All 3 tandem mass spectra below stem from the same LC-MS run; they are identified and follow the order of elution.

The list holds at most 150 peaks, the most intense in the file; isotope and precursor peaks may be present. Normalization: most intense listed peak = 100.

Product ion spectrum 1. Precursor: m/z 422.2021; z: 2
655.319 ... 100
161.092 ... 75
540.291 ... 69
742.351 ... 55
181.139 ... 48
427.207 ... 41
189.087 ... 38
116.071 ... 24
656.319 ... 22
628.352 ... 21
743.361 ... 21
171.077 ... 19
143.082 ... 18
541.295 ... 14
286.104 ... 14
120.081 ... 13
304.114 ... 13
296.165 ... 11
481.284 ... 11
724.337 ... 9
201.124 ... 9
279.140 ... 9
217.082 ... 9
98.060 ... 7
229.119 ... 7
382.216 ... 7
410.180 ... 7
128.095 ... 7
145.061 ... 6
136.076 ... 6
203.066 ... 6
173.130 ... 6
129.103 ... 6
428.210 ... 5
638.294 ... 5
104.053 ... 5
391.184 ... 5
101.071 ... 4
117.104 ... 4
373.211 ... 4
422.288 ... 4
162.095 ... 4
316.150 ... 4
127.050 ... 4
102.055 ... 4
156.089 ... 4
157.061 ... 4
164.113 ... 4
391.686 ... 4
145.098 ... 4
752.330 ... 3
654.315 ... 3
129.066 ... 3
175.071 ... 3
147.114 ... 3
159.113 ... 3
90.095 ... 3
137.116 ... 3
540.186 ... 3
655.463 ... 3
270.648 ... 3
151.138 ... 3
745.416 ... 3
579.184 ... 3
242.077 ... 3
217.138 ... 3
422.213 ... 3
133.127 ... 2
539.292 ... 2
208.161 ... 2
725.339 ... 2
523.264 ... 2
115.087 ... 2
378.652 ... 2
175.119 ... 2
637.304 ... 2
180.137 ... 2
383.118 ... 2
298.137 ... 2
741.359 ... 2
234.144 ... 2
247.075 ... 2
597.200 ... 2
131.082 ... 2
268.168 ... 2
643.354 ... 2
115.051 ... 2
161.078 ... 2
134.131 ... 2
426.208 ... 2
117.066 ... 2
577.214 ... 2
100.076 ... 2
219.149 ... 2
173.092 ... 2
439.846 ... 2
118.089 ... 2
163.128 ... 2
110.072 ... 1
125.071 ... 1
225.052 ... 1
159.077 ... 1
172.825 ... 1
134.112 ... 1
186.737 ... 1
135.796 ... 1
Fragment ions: 104.053 [imm. M]; 161.092 [a2]; 162.095 [a2 13C]; 163.128 [y1-H2O]; 164.113 [y1-NH3]; 171.077 [b2-H2O]; 175.071 [internal SD-CO]; 181.139 [y1]; 189.087 [b2]; 201.124 [internal DL-CO]; 203.066 [internal SD]; 229.119 [internal DL]; 247.075 [internal MD]; 270.648 [y4^2+]; 279.140 [y2-NH3]; 286.104 [b3-H2O]; 296.165 [y2]; 304.114 [b3]; 316.150 [internal SDL]; 410.180 [y3-NH3]; 427.207 [y3]; 428.210 [y3 13C]; 523.264 [y4-NH3]; 540.291 [y4]; 541.295 [y4 13C]; 637.304 [y5-H2O]; 638.294 [y5-NH3]; 655.319 [y5]; 656.319 [y5 13C]; 724.337 [y6-H2O]; 725.339 [y6-H2O 13C]; 742.351 [y6]; 743.361 [y6 13C]
Leading candidate: TSDLMDR[Label:13C(6)]
Match confidence: 99%
Close rivals: none found

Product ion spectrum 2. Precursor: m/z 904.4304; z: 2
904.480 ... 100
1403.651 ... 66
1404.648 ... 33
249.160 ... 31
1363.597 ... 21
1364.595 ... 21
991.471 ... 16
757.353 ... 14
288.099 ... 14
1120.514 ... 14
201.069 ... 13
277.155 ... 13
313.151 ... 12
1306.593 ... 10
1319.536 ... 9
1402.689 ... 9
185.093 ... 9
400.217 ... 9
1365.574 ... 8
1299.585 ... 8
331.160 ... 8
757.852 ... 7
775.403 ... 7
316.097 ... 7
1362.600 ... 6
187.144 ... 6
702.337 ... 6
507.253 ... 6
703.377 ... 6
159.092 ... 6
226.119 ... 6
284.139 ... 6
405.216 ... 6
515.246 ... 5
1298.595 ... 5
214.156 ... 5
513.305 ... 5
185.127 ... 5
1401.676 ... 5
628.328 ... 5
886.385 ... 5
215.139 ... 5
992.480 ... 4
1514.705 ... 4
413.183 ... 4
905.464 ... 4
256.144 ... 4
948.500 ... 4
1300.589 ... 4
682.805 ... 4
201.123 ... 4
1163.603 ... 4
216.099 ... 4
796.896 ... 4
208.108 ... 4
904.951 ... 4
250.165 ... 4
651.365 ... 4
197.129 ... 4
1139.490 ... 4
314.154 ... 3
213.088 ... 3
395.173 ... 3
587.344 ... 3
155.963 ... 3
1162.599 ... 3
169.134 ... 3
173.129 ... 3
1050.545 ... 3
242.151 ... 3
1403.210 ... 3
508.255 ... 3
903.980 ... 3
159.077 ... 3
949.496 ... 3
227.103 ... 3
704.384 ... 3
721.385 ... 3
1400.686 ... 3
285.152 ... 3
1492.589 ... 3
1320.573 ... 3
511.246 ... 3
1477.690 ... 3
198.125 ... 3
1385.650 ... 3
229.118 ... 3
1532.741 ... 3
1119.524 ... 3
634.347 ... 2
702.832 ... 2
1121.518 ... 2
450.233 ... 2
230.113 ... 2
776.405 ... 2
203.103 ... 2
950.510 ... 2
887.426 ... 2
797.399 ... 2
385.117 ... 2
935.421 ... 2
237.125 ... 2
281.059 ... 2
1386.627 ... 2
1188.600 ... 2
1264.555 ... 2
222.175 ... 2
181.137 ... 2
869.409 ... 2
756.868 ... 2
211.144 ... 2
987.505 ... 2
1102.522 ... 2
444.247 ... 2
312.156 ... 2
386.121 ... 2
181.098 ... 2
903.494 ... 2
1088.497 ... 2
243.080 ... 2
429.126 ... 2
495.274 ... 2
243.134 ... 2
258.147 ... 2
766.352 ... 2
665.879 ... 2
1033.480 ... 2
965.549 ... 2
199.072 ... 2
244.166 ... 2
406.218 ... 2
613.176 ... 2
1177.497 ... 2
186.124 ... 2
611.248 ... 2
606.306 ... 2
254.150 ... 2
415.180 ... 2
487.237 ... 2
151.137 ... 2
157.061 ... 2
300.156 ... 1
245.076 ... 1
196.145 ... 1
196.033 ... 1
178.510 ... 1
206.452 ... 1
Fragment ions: 159.092 [imm. W]; 185.127 [y1]; 249.160 [a2]; 250.165 [a2 13C]; 277.155 [b2]; 395.173 [internal PWE-H2O]; 400.217 [y3]; 405.216 [b3]; 406.218 [b3 13C]; 413.183 [internal PWE]; 487.237 [y8-H2O^2+]; 515.246 [y4]; 628.328 [y5]; 702.337 [y11^2+]; 757.353 [y12-H2O^2+]; 757.852 [y12-H2O^2+ 13C]; 766.352 [y12^2+]; 775.403 [y6]; 776.405 [y6 13C]; 887.426 [y7-NH3]; 991.471 [y8]; 992.480 [y8 13C]; 1120.514 [y9]; 1121.518 [y9 13C]; 1306.593 [y10]; 1385.650 [y11-H2O]; 1386.627 [y11-NH3]; 1403.651 [y11]; 1404.648 [y11 13C]
Leading candidate: YIQPWESEFIDSQR[Label:13C(6)15N(4)]
Match confidence: 99%
Close rivals: none found

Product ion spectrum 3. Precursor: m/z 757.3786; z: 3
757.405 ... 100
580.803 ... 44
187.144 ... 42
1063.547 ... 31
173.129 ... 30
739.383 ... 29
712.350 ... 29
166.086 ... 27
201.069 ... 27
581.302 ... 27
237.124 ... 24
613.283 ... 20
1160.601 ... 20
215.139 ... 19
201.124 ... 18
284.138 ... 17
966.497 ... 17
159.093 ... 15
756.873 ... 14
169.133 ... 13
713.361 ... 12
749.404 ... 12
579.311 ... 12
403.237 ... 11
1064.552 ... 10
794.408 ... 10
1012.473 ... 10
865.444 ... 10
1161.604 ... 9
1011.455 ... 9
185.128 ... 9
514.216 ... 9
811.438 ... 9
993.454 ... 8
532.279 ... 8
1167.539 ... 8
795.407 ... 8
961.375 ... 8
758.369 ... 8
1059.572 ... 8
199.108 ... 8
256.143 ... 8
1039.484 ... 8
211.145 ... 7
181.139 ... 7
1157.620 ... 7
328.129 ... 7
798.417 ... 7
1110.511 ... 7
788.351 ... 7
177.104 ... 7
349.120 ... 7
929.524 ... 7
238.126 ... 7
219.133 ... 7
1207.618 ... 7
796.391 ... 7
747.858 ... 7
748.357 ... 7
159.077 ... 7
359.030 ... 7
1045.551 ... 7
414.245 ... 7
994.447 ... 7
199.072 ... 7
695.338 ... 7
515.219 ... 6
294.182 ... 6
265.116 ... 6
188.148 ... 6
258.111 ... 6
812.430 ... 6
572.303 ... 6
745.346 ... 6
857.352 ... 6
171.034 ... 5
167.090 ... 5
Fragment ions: 169.133 [a2]; 185.128 [y1]; 403.237 [y3]; 514.216 [internal PADTE]; 515.219 [internal PADTE 13C]; 532.279 [y9^2+]; 580.803 [y10^2+]; 581.302 [y10^2+ 13C]; 613.283 [b6]; 712.350 [b7]; 794.408 [y6]; 795.407 [y6 13C]; 865.444 [y7]; 966.497 [y8]; 993.454 [y17-NH3^2+]; 1039.484 [b9]; 1045.551 [y9-H2O]; 1063.547 [y9]; 1064.552 [y9 13C]; 1110.511 [b10]; 1160.601 [y10]; 1161.604 [y10 13C]
Leading candidate: VPADTEVVC[+125.0477]APPTAYIDFAR[+10.0083]
Match confidence: 90%
Close rivals: none found

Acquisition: Taxonomy: Homo sapiens. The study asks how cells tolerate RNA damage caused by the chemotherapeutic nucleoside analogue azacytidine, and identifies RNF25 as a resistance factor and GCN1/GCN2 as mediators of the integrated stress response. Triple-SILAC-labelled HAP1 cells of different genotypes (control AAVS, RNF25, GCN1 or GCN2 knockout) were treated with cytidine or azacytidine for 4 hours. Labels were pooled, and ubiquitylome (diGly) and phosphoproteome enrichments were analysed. The sample: strain: HAP1; material: cells; dose: 5 µM; time: 4 hours; extract: diGly (ubiquitin remnant) peptide enrichment. The proteins underwent trypsin digestion. Measured on Q Exactive Plus (HCD).